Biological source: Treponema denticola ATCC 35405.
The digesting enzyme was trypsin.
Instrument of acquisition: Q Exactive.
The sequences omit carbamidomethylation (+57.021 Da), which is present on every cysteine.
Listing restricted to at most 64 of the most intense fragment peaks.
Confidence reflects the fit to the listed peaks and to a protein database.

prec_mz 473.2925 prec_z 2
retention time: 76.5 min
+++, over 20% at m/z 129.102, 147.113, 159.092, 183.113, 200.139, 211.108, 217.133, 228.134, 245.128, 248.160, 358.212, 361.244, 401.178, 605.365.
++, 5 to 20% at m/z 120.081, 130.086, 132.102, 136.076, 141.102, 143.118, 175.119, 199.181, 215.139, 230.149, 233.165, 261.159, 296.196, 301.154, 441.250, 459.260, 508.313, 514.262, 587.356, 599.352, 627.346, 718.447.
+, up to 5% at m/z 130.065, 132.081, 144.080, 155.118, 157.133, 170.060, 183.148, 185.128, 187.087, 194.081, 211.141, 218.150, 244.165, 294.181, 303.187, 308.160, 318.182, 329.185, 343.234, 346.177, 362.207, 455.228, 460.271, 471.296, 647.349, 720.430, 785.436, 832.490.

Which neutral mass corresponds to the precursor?
Multiplying (m/z − 1.00728) by 2 gives a neutral mass of 944.570 Da.

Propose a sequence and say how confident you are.
LNIPFLTK, probability 99%

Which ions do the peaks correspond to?
120.08	Imm-F
129.10	y1-H2O
130.09	y1-NH3
147.11	y1
200.14	a2
211.11	b2-NH3
215.14	LT internal
217.13	PF-CO internal
228.13	b2
230.15	y2-H2O
233.17	FL-CO internal
245.13	PF internal
248.16	y2
261.16	FL internal
294.18	y5-H2O++
303.19	y5++
343.23	y3-H2O
358.21	IPF internal
361.24	y3
362.21	FLT internal
459.26	PFLT internal
471.30	IPFL internal
508.31	y4
587.36	y5-H2O
605.37	y5
718.45	y6
832.49	y7